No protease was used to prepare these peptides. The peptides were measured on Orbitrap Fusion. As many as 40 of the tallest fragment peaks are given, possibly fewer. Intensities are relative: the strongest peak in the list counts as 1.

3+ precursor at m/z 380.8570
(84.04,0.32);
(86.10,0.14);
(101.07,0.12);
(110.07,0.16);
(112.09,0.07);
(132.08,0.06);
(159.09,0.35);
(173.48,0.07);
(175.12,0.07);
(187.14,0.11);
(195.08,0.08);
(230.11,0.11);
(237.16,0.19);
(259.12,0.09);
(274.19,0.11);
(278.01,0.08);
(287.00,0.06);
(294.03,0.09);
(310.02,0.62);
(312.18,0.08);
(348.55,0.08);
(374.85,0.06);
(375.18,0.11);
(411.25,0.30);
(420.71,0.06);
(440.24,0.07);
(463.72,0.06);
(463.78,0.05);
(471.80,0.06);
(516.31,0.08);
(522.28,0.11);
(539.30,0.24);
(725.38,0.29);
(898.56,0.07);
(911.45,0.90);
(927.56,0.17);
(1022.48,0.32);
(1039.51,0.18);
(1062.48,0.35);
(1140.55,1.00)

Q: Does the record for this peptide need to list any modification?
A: No, there is none to report.

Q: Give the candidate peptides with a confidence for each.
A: {"TQADWQHRV": "99%"}

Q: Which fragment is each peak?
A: 84.04 is imm(Q-17); 101.07 is imm(Q); 110.07 is imm(H); 112.09 is imm(R-17); 159.09 is imm(W); 230.11 is b2; 274.19 is y2; 374.85 is parent-18(3+); 375.18 is parent-17(3+); 411.25 is y3; 420.71 is y6(2+); 522.28 is y4-17; 539.30 is y4; 725.38 is y5; 911.45 is y7; 1022.48 is y8-17; 1039.51 is y8; 1140.55 is parent

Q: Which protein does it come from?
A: Alpha-ketoglutarate-dependent dioxygenase alkB homolog 3 (ALKBH3, Q96Q83), residues 251 to 259.

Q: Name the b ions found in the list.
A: b2.

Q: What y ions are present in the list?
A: y2, y3, y4, y5, y6, y7 and y8.

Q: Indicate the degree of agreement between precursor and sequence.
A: The computed m/z is 380.8563; the error is therefore +1.7 ppm.